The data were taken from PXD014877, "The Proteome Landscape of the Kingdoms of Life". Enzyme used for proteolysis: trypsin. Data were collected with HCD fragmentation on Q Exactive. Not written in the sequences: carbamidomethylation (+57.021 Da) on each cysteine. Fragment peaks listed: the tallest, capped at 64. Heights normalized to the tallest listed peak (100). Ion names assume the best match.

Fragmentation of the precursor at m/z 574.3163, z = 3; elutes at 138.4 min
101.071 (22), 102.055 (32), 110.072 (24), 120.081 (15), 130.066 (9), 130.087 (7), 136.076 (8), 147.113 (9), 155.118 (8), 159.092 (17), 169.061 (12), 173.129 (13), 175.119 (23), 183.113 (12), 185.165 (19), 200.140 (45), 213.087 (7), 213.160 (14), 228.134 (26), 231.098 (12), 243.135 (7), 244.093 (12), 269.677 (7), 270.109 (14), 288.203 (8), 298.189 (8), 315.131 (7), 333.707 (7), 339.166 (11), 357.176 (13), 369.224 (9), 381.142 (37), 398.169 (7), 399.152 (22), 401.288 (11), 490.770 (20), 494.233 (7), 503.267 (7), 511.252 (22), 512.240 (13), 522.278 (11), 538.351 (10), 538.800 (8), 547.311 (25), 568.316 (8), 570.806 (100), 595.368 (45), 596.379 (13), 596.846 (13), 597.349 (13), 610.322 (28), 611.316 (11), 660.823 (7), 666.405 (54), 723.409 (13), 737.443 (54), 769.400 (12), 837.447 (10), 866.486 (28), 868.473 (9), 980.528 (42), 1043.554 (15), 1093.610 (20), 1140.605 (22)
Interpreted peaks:
666.405  y6
737.443  y7
200.140  int(LN-CO)
595.368  y5
980.528  y9
102.055  E immonium
866.486  y8
610.322  b6-H2O
228.134  int(LN)
547.311  y10²⁺
110.072  H immonium
175.119  y1
399.152  b4-NH3
101.071  a1
511.252  b5-H2O
1093.610  y10
490.770  y9²⁺
185.165  int(LV-CO)
213.160  int(LV)
270.109  b3-NH3
597.349  y11²⁺ 13C
596.846  y11²⁺
357.176  int(LNE)
723.409  b7-H2O
512.240  b5-NH3
169.061  b2-NH3
244.093  int(NE)
231.098  int(TE)
339.166  int(LNE-H2O)
401.288  y3
538.351  y4
837.447  b8-H2O
369.224  y7²⁺
568.316  parent-H2O³⁺
298.189  y5²⁺
538.800  y10-NH3²⁺
288.203  y2
333.707  y6²⁺
213.087  int(TE-H2O)
398.169  b4-H2O
315.131  int(NEA)
243.135  int(EL)
269.677  y4²⁺
Match: QGTELVLNEAAGHLLR
Probability correct: 0.99
PTMs: none; Calculated monoisotopic mass: 1719.9268 Da; Precursor mass error: +0.2 ppm; Backbone bonds with an ion: 11 of 15; From protein: Glutathione synthetase (GSS, A0A8V0ZV37); Position in protein: 456-471